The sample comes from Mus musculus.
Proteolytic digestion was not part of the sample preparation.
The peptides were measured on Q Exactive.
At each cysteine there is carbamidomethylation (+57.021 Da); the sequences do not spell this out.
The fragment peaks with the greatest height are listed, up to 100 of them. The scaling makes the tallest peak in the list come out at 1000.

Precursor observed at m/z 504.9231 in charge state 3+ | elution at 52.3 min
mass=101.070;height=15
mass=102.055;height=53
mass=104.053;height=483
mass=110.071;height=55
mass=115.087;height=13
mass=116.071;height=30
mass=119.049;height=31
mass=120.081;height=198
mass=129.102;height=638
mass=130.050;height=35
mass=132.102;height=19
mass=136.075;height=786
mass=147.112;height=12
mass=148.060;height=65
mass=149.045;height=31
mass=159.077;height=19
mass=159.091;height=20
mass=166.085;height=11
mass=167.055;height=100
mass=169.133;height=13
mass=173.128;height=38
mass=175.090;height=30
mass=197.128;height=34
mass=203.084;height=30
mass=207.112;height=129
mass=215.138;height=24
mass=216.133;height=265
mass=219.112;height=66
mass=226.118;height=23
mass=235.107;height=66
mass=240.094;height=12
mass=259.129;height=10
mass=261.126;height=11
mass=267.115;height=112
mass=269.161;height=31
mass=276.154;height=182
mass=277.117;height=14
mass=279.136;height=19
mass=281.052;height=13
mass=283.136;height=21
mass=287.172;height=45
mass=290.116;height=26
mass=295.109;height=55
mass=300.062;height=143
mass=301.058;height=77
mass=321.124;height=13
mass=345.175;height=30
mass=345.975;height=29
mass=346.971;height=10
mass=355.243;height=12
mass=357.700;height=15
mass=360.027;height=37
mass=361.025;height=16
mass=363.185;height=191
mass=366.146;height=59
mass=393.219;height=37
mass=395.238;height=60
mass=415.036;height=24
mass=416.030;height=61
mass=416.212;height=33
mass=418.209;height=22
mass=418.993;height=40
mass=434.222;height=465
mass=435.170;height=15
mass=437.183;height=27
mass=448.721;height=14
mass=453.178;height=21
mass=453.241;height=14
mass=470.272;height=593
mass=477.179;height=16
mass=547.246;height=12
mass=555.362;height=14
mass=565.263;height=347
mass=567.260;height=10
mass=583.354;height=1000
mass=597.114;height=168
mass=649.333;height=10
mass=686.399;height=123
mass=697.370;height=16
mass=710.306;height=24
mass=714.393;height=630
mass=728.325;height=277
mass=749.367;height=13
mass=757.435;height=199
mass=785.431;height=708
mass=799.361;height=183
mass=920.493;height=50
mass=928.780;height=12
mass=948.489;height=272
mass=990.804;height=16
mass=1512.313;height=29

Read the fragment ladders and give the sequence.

Converting the precursor at m/z 504.9231 (3+) to neutral mass gives 1511.747 Da.

y series | from C-terminus | start H2O + H+ (19.018):
y1 148.060: +129.042 = E
y2 276.154: +128.094 = K
y3 363.185: +87.031 = S
y4 434.222: +71.037 = A
y5 565.263: +131.041 = M
y6 728.325: +163.062 = Y
y7 799.361: +71.036 = A
Interval from the last y ion to the full peptide (MH+): 713.39 = a gap (residues unknown)

b series, reading in from the N-terminus, initial value a proton (1.007):
b? 355.243: +354.236 = a gap (residues unknown)
b? 470.272: +115.029 = D
b? 583.354: +113.082 = L/I
b? 714.393: +131.039 = M
b? 785.431: +71.038 = A
b? 948.489: +163.058 = Y

Reading, N- to C-terminus: {354.236}DLMAYMASKE (unresolved stretches are given as masses). I and L are not distinguished.

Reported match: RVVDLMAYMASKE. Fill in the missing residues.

354.236 Da is RVV, whose residues add up to 354.238.
The peptide's calculated mass is 1511.748 Da.

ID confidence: 99%
Fragment annotation:
- b5, 583.35
- imm. Y, 136.08
- b7, 785.43
- b6, 714.39
- b4, 470.27
- imm. M, 104.05
- y4, 434.22
- y5, 565.26
- y6, 728.33
- b8, 948.49
- internal-SK, 216.13
- a7, 757.44
- y3, 363.19
- y7, 799.36
- y2, 276.15
- internal-AY-CO, 207.11
- a6, 686.40
- internal-YM-CO, 267.12
- internal-AY, 235.11
- y1, 148.06
- internal-MAY, 366.15
- internal-YM, 295.11
- imm. E, 102.06
- a8, 920.49
- internal-ASK, 287.17
- b7^2+, 393.22
- y1-H2O, 130.05
- y4-H2O, 416.21
- internal-ASK-H2O, 269.16
- internal-MA-CO, 175.09
- internal-MA, 203.08
- y3-H2O, 345.18
- internal-AYMA, 437.18
- internal-MAS, 290.12
- internal-MASK, 418.21
- internal-YMAS, 453.18
- y5^2+, 283.14
- internal-AS, 159.08
- b6-NH3, 697.37
- b6^2+, 357.70
- b4-NH3, 453.24
- a5, 555.36
- b3, 355.24
- y2-NH3, 259.13